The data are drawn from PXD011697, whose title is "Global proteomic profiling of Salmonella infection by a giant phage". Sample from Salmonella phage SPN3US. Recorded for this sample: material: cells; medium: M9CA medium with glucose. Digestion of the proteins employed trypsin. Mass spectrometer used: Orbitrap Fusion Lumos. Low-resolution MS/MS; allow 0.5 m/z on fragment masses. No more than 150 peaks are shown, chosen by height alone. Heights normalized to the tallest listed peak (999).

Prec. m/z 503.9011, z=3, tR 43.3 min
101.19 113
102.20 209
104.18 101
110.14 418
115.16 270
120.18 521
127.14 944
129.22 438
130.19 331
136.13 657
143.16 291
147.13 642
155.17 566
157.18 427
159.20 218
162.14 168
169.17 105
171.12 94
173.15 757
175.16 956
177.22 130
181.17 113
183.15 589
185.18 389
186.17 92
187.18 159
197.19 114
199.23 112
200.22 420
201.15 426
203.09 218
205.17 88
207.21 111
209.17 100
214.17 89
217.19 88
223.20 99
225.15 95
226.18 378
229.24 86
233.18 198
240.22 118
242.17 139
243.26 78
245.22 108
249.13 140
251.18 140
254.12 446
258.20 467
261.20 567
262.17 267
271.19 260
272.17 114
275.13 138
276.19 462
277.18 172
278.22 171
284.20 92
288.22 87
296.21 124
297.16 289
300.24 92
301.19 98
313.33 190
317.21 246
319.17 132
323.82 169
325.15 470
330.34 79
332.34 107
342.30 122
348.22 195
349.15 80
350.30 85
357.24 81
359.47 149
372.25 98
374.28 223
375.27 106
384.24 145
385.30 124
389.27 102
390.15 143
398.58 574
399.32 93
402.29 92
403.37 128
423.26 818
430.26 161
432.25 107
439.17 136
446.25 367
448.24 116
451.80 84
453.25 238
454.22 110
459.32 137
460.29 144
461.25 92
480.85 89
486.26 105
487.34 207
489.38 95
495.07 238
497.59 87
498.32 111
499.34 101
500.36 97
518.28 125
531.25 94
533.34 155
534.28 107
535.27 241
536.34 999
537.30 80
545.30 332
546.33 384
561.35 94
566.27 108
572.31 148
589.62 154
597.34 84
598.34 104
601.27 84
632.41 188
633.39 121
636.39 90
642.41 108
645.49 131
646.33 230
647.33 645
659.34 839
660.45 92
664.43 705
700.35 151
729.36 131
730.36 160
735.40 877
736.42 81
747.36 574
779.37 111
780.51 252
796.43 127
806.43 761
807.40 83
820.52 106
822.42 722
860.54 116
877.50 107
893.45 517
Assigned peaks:
  147.13 y1
  261.20 y2
  535.27 y4
  747.36 y6
  374.28 y6^2
  561.35 y9^2
  203.09 b2
  389.27 b4
  536.34 b5
  175.16 a2
  518.28 b5-H2O or y4-NH3
  860.54 y7 or b8
  104.18 imm M
  110.14 imm H
  120.18 imm F
  537.30 b5 13C
Putative peptide: AMEGFNLPDHHNK 99%
Modifications: none
Share of listed intensity explained: 17%
Bonds covered: 7 of 12
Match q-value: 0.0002
Source protein: Putative virion structural protein 21 (SPN3US_0203, G5DEU6)